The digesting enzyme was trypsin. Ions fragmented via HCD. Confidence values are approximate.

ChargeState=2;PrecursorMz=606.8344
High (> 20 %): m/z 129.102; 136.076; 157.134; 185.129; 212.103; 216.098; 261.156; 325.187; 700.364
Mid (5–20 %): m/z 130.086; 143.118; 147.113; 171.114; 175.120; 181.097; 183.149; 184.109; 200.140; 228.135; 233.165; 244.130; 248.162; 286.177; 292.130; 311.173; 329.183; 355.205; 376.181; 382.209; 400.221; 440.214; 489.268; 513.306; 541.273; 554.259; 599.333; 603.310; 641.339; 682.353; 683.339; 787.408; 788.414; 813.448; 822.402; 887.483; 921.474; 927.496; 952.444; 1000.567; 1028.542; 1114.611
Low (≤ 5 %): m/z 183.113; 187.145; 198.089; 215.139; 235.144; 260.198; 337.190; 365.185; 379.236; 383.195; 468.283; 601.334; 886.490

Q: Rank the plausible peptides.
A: ALTNLPNLDNK
Estimated probability: 0.99
Close rivals: none close

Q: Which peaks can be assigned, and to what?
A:
129.102	y1-18
130.086	y1-17
147.113	y1
157.134	a2
184.109	internal PN-28
185.129	b2
187.145	internal LT-28
198.089	internal TN-18
200.140	internal NL-28
212.103	internal PN
215.139	internal LT
216.098	internal TN
228.135	internal NL
244.130	y2-17
261.156	y2
286.177	b3
311.173	internal LTN-18
325.187	internal NLP
329.183	internal LTN
376.181	y3
382.209	b4-18
383.195	b4-17
400.221	b4
440.214	internal PNLD
489.268	y4
513.306	b5
554.259	internal PNLDN
603.310	y5
682.353	y6-18
683.339	y6-17
700.364	y6
813.448	y7
927.496	y8
1028.542	y9

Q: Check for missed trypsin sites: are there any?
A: Zero missed sites.